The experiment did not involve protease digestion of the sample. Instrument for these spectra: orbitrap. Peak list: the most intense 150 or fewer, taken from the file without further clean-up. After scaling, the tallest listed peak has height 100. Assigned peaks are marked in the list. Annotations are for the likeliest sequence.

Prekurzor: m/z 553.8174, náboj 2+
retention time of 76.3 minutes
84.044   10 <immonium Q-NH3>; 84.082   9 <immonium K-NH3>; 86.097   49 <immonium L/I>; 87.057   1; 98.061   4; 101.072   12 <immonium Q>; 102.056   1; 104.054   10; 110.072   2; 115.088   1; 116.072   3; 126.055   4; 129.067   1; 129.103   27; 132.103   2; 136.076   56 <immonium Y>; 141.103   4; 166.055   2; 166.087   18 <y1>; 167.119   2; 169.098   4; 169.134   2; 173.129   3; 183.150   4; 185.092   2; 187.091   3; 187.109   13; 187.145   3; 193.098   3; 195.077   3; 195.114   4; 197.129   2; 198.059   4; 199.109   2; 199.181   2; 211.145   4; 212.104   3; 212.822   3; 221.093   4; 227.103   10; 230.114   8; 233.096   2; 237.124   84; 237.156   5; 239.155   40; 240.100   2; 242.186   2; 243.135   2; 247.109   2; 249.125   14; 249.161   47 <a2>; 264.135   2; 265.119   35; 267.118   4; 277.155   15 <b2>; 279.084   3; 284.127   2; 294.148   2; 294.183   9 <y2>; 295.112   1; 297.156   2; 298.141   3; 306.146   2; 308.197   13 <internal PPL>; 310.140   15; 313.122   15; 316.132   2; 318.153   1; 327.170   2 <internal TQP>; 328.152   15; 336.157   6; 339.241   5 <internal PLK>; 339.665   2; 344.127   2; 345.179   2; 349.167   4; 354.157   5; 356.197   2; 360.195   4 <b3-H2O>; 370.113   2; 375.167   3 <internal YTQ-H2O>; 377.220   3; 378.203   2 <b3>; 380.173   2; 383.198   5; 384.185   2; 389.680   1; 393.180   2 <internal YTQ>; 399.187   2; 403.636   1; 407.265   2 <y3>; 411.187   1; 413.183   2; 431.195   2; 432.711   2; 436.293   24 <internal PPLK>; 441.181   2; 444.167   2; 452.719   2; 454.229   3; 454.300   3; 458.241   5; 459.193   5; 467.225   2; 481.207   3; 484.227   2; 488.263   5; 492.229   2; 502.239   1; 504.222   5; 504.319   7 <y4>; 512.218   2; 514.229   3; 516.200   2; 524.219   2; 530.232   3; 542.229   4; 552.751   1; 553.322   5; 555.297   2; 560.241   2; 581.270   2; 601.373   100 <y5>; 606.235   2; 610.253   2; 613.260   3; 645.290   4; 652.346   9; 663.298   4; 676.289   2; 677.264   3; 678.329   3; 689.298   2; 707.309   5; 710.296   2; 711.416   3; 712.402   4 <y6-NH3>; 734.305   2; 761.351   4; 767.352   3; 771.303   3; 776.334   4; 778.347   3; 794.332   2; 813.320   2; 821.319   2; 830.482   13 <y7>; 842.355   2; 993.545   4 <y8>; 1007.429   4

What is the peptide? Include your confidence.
{"LYTQPPLKF": "99%"}
Further peaks fit a co-eluting peptide: TYAPETMM(ox)F (2+, m/z 553.73): b2 265.119, y2 313.122, b3 336.157, y3 444.167, b6 663.298, y6 771.303